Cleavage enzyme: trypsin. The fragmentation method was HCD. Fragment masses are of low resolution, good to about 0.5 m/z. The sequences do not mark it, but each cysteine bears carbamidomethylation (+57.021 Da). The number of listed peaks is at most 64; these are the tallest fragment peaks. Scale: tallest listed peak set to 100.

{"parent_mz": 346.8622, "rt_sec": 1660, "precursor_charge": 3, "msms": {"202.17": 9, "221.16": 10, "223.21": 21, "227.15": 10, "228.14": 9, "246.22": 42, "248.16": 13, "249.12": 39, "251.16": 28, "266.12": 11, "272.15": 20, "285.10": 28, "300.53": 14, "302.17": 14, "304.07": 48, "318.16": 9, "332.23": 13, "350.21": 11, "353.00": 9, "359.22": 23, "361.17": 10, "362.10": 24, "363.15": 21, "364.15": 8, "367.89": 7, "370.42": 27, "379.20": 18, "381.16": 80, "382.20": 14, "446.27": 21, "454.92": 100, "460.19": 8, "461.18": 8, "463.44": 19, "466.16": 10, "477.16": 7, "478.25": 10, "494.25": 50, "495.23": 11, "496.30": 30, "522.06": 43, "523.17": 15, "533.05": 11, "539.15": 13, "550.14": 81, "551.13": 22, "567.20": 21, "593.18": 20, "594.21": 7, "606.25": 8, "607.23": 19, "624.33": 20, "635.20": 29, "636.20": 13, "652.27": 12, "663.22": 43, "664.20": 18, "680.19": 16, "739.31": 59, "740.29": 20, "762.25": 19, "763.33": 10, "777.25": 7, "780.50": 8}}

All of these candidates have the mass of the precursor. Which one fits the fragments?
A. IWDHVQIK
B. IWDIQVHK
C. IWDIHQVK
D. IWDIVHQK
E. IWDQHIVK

Answer: E
Matched b and y ions by option: 6 for A, 6 for B, 7 for C, 6 for D and 11 for E.

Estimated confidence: 0.99
Annotated peaks:
- y2 +VK, 246.22
- y3 +I, 359.22
- y4 +H, 496.30
- y4²⁺, 249.12
- y5 +Q, 624.33
- y6 +D, 739.31
- y6²⁺, 370.42
- y7²⁺ +W, 463.44
- b5, 680.19
- a2 or b4²⁺, 272.15
- y6 iso1, 740.29